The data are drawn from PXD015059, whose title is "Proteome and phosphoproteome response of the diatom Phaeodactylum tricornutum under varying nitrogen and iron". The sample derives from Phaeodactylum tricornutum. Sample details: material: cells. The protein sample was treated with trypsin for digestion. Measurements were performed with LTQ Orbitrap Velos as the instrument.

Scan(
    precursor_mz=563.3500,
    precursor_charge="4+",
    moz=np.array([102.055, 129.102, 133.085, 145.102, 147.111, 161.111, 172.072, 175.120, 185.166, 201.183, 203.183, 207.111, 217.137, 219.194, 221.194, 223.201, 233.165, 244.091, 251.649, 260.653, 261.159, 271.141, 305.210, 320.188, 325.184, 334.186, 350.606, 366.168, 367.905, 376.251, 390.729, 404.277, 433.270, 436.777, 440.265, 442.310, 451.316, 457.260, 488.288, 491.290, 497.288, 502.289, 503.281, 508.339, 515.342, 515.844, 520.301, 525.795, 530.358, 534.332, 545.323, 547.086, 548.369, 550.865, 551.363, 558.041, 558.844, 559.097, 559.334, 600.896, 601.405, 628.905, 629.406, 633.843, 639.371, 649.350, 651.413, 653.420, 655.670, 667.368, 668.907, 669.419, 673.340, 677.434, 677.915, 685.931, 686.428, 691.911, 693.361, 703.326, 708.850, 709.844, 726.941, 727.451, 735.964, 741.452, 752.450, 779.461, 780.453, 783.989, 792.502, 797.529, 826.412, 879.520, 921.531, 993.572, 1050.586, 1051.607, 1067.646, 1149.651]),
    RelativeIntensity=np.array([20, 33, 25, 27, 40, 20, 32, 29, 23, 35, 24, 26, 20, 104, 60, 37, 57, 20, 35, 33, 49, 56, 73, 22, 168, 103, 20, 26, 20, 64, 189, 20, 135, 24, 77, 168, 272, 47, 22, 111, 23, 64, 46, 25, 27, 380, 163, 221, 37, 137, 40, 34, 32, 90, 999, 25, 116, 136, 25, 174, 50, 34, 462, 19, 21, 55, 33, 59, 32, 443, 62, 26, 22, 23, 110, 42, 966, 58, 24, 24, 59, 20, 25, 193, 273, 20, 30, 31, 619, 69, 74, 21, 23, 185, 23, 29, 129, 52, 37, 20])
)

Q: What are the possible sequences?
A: [iTRAQ8plex]-QSFLVNGVAFK[iTRAQ8plex]K[iTRAQ8plex]
Confidence: 0.99
Alternatives: none

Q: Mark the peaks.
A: 451.32 y1 | 442.31 y2 2+ | 515.84 y3 2+ | 551.36 y4 2+ | 600.90 y5 2+ | 629.41 y6 2+ | 686.43 y7 2+ | 735.96 y8 2+ | 792.50 y9 2+ | 433.27 b1 | 520.30 b2 | 667.37 b3 | 780.45 b4 | 879.52 b5 | 1050.59 b7 | 1149.65 b8 | 677.92 y7-NH3 2+ | 727.45 y8-NH3 2+ | 783.99 y9-NH3 2+ | 502.29 b2-H2O | 639.37 a3 | 558.84 precursor-H2O 4+ | 172.07 int NG | 233.17 int FL-CO | 261.16 int FL | 271.14 int VNG | 651.41 int AFK[iTRAQ8plex] | 305.21 tag ion | 559.10 precursor-H2O 4+ isotope

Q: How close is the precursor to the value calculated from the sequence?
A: Error in ppm: +2.0 (calculated m/z 563.3489).